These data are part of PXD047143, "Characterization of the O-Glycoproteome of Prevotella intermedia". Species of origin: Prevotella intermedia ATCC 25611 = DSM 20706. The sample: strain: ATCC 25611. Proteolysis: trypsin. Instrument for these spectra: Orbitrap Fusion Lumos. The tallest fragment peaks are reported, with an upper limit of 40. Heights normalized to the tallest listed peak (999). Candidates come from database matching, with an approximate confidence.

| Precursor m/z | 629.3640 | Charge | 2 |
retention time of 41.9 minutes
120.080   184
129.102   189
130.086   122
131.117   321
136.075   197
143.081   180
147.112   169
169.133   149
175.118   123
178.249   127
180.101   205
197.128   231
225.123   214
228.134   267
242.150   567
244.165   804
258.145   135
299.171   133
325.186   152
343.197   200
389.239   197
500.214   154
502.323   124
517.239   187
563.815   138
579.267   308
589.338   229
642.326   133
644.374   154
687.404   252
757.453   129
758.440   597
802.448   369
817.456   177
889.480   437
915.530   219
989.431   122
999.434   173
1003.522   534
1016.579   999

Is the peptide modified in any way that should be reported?
Negative.

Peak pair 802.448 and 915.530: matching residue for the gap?
The gap comes to 113.082. The residue that fits is leucine or isoleucine (L/I), residue mass 113.084.

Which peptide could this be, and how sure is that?
  IQTLNVTMLPK: 0.99

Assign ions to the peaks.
[(147.112, "y1"), (244.165, "y2"), (589.338, "y5"), (802.448, "y7"), (915.530, "y8"), (1016.579, "y9"), (242.150, "b2"), (343.197, "b3"), (129.102, "y1-H2O"), (130.086, "y1-NH3"), (563.815, "y10-H2O^2+"), (225.123, "b2-NH3"), (325.186, "b3-H2O"), (228.134, "internal LN")]

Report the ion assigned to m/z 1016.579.
mz=1016.579; ion=y9; description=the last 9 residues (TLNVTMLPK), charge 1+